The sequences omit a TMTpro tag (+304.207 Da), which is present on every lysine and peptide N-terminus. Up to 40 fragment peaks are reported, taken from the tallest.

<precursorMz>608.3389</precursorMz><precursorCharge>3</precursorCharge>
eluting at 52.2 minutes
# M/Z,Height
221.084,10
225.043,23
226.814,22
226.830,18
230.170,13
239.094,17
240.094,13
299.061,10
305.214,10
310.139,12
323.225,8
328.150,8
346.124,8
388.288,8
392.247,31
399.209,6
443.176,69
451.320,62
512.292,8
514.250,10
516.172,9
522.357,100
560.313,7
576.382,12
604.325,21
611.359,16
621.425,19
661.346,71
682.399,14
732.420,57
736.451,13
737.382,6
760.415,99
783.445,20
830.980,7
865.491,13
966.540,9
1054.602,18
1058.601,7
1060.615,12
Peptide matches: {"SPDGVPTEDVAK": "99%"}
Mods: only the fixed ones; Precursor error: -1.1 ppm; Intensity explained: 67%; Cleavages seen: 10 of 11; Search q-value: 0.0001; Protein: FMN oxidoreductase (Bd2664, Q6MJV4); Taxon: Bdellovibrio bacteriovorus; Order taken from the database: P2-D3
Peak annotations:
cleaved tag	305.21
internal PTE-H2O	310.14
internal PTE	328.15
internal TED	346.12
b1	392.25
internal PTED	443.18
y1	451.32
y2	522.36
b3	604.33
y3	621.43
b4	661.35
a5	732.42
y4	736.45
b5	760.42
y5	865.49
y6	966.54

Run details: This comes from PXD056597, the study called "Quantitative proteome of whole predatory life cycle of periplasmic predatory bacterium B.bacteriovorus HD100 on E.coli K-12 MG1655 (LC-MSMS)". Taxonomy: Bdellovibrio bacteriovorus HD100. The sample: strain: HD100 and K-12 MG1655; material: cell pellet; genotype: wild type; medium: Ca/HEPES buffer. Proteolytic enzyme: trypsin. Acquisition was done on Orbitrap Fusion Lumos.